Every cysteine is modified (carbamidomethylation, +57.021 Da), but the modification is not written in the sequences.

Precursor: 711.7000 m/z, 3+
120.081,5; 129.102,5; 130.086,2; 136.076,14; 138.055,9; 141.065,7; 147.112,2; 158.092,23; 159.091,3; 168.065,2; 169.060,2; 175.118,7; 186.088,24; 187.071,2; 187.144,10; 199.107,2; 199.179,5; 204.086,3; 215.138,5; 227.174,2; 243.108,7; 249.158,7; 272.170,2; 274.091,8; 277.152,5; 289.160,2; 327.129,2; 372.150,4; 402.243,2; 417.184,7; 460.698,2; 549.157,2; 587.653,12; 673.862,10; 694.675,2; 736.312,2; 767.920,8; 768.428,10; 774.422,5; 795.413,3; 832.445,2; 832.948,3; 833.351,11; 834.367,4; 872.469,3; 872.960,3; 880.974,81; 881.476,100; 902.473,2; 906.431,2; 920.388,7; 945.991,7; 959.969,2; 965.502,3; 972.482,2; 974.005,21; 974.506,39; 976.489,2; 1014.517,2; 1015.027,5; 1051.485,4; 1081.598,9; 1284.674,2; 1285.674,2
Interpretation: NAGEPEN[Deamidated]TYILRPVFQQR, probability 0.50 or NAGEPENTYILRPVFQQR selected as M+1, probability 0.30
The 1 Da shift has two readings: isotope or deamidation.
Precursor neutral mass: 2132.078 Da
Peaks accounted for under the best match: 120.081 (imm(F)), 136.076 (imm(Y)), 158.092 (a2), 169.060 (b2-NH3), 175.118 (y1), 186.088 (b2), 187.071 (int(GE)), 199.179 (int(IL-CO)), 227.174 (int(IL)), 243.108 (b3), 372.150 (b4), 768.428 (y12++), 774.422 (y6), 832.948 (y13++), 872.469 (y14-H2O++), 872.960 (y14-NH3++), 881.476 (y14++), 945.991 (y15++), 965.502 (y16-H2O++), 974.506 (y16++)

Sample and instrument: Taxonomy: Homo sapiens. Digestion of the proteins employed trypsin. Fragmentation type: HCD.